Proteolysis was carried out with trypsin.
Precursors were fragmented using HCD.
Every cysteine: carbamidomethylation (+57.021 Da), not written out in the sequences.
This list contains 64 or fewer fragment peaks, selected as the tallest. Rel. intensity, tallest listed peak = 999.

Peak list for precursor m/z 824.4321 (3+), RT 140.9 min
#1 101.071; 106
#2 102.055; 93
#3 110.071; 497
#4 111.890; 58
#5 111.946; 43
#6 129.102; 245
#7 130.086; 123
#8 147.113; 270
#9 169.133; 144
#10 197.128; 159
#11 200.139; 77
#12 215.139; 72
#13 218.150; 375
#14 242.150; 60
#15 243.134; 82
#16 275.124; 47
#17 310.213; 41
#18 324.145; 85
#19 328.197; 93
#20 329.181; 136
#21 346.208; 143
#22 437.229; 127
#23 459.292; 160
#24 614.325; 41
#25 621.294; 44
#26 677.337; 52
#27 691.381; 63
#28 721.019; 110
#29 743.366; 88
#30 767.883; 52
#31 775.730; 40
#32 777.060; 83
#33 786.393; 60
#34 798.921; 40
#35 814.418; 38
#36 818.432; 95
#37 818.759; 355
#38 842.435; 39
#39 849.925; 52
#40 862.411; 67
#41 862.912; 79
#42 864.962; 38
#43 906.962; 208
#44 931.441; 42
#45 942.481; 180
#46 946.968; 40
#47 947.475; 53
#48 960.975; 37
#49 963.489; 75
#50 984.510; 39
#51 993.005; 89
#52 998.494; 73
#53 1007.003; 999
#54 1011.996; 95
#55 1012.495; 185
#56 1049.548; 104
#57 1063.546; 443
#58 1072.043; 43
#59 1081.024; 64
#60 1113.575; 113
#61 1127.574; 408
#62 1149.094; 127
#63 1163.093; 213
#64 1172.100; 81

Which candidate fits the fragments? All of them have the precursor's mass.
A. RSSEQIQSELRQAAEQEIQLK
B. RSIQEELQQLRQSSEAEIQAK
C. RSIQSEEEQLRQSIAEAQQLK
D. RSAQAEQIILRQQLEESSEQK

B. Matched b and y ions stand at 2 for A, 17 for B, 3 for C and 2 for D.

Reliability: 0.99
Assignments: 101.071 (Imm-Q), 102.055 (Imm-E), 129.102 (y1-H2O), 130.086 (y1-NH3), 147.113 (y1), 200.139 (y2-H2O), 215.139 (int EL-CO), 218.150 (y2), 242.150 (int IQ), 243.134 (int EL), 328.197 (y3-H2O), 329.181 (y3-NH3), 346.208 (y3), 459.292 (y4), 614.325 (b5), 691.381 (b11²⁺), 743.366 (b6), 798.921 (b13²⁺), 818.432 (parent-H2O³⁺), 818.759 (parent-NH3³⁺), 842.435 (b14²⁺), 864.962 (y15²⁺), 906.962 (b15²⁺), 942.481 (b16²⁺), 984.510 (b8), 998.494 (b17-NH3²⁺), 1007.003 (b17²⁺), 1063.546 (b18²⁺), 1127.574 (b19²⁺), 1149.094 (y20-H2O²⁺), 1163.093 (b20²⁺)